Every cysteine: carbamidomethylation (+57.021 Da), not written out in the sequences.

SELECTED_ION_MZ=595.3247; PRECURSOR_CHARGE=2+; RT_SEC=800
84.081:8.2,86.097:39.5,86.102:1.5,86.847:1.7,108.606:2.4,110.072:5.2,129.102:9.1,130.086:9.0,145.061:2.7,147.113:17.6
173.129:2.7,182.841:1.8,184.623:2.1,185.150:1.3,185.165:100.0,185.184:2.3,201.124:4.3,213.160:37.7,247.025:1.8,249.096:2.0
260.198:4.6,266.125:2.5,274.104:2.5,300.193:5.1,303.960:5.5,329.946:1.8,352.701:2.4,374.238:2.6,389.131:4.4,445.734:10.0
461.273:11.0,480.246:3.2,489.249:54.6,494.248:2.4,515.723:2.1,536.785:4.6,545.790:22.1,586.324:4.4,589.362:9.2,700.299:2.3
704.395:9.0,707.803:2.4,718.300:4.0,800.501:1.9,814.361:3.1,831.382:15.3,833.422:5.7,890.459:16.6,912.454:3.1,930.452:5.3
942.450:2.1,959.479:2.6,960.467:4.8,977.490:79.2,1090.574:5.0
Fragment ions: y1 +K at 147.113, y2 +I at 260.198, y3 +N at 374.238, y4 +S at 461.273, y5 +K at 589.362, y6 +D at 704.395, y6++ at 352.701, y8 +GE at 890.459, y8++ at 445.734, y9 +S at 977.490, y9++ at 489.249, y10 +L at 1090.574, y10++ at 545.790, b2 +VL at 213.160, b3 +S at 300.193, b9 at 930.452, y1-H2O at 129.102, y1-NH3 at 130.086, y9-H2O at 959.479, y9-NH3 at 960.467, y9-H2O++ at 480.246, y10-H2O++ at 536.785, a2 at 185.165, precursor-H2O++ at 586.324, internal-SG at 145.061, internal-LS-CO at 173.129, internal-LS at 201.124, internal-SGE at 274.104, internal-SGED at 389.131, imm. K-NH3 at 84.081, imm. L/I at 86.097
Shortlist:
1. VLSGEDKSNIK, probability 99%
Mass error: -0.1 ppm; Bonds covered: 9 of 10; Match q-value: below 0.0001; Order taken from the database: G4-E5

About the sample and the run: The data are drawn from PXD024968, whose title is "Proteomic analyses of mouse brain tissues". The sample originates from Mus musculus. Protein digestion was performed with trypsin. Recorded with HCD fragmentation (instrument: Q Exactive HF).